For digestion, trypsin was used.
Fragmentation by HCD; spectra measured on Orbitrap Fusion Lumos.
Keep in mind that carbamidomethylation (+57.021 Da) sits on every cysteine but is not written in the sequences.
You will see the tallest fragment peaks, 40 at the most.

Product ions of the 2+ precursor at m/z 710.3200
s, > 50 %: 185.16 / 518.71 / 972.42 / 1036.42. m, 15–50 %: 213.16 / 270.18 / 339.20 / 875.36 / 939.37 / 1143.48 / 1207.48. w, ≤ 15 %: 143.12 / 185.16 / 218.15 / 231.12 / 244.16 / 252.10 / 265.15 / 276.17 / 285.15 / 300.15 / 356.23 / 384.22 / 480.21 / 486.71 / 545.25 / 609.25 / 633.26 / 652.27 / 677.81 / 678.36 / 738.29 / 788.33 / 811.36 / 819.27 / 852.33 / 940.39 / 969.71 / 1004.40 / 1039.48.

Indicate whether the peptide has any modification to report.
Yes; oxidation on M10 and deamidation on N11.

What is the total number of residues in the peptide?
Peptide length = 13 residues.

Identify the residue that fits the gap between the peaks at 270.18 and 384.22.
The gap amounts to 114.04; the matching residue is asparagine (N) at residue mass 114.04.

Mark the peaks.
218.15  y2 +AK
480.21  y4 +M(ox)N(deam)
609.25  y5 +E
738.29  y6 +E
852.33  y7 +N
939.37  y8 +S
1036.42  y9 +P
518.71  y9^2
1207.48  y11 +GN
213.16  b2 +VL
270.18  b3 +G
384.22  b4 +N
788.33  y7-CH4SO
875.36  y8-CH4SO
972.42  y9-CH4SO
486.71  y9-CH4SO^2
1143.48  y11-CH4SO
652.27  y12-NH3^2
185.16  a2
356.23  a4
285.15  LGN internal

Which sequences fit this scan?
VLGNPSNEEM(ox)N(deam)AK
How sure: 98%
Competing matches: none

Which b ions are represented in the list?
b2, b3 and b4.

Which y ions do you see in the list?
y2, y4, y5, y6, y7, y8, y9 and y11.

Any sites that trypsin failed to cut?
Zero missed sites.